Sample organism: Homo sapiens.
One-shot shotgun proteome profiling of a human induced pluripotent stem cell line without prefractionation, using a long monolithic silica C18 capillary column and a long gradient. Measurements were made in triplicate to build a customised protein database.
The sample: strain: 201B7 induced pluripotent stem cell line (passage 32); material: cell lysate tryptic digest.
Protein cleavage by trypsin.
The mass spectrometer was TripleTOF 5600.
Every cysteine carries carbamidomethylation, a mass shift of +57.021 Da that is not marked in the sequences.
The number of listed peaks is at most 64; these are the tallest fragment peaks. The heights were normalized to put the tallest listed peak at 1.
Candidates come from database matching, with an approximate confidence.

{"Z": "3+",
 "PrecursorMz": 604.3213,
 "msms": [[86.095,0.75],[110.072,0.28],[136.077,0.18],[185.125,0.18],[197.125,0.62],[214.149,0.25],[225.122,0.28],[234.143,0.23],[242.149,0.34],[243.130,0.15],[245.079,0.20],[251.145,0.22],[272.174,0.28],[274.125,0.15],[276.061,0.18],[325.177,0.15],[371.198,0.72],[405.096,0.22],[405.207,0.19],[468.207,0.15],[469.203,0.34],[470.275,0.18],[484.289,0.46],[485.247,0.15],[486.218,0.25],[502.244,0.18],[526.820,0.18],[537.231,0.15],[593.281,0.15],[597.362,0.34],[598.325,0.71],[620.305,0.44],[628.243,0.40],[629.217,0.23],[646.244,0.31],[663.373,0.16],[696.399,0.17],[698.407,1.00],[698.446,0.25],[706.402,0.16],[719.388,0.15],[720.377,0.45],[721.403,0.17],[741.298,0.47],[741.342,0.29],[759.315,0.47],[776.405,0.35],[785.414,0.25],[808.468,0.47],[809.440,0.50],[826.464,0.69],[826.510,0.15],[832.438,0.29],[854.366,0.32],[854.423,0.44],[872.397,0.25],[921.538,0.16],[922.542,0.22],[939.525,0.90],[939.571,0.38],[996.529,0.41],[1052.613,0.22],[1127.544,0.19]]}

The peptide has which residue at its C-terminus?
K (lysine).

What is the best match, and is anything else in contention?
QLEDCLILQTLLHSK - near certain

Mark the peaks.
234.143 y_2
484.289 y_4
597.362 y_5
698.407 y_6
826.464 y_7
939.571 y_8
470.275 y_8^2
526.820 y_9^2
663.373 y_11^2
785.414 y_13^2
242.149 b_2
371.198 b_3
486.218 b_4
646.244 b_5
759.315 b_6
872.397 b_7
808.468 y_7-H2O
809.440 y_7-NH3
921.538 y_8-H2O
922.542 y_8-NH3
776.405 y_13-H2O^2
225.122 b_2-NH3
468.207 b_4-H2O
628.243 b_5-H2O
629.217 b_5-NH3
854.423 b_7-H2O
598.325 parent-H2O^3
243.130 internal-LE
276.061 internal-DC
86.095 L/I immonium
110.072 H immonium

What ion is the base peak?
For m/z 698.407, the assignment is y_6: the last 6 residues (TLLHSK), charge 1+.

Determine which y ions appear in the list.
y2, y4, y5, y6, y7, y8, y9, y11 and y13.